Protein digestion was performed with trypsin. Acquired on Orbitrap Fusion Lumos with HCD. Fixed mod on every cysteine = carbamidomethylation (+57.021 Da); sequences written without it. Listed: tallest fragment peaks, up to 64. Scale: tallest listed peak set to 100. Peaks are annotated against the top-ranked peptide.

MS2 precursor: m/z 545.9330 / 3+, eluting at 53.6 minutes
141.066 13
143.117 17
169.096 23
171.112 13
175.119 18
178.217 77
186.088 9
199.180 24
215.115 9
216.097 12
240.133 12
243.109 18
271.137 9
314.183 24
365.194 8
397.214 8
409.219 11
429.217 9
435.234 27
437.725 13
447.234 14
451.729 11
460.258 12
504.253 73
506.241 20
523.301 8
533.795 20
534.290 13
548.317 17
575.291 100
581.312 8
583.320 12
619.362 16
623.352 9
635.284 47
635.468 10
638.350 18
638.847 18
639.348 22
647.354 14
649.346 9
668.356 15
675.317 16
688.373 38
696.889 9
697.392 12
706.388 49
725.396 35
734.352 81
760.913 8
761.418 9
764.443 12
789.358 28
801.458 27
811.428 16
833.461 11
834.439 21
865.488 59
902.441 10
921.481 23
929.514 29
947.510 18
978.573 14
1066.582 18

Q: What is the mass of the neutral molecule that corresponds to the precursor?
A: Take the m/z, subtract 1.00728, multiply what remains by 3, and you get 1634.777 Da.

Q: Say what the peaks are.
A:
| m/z | ion |
|---|---|
| 175.119 | y1 |
| 506.241 | y4 |
| 635.284 | y5 |
| 734.352 | y6 |
| 675.317 | b5 |
| 789.358 | b6 |
| 902.441 | b7 |
| 451.729 | b7²⁺ |

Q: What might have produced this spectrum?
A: VK(gg)EGM(ox)NIVEAMER (prob. 99%)
Another precursor seems to contribute: GGAGVQVHQLLAGSGGAR, charge 3, m/z 545.63; its peaks: b3 186.088, b4 243.109, y5 447.234, y6 504.253, y7 575.291, y8 688.373, y9 801.458, y10 929.514, b10 947.510, y11 1066.582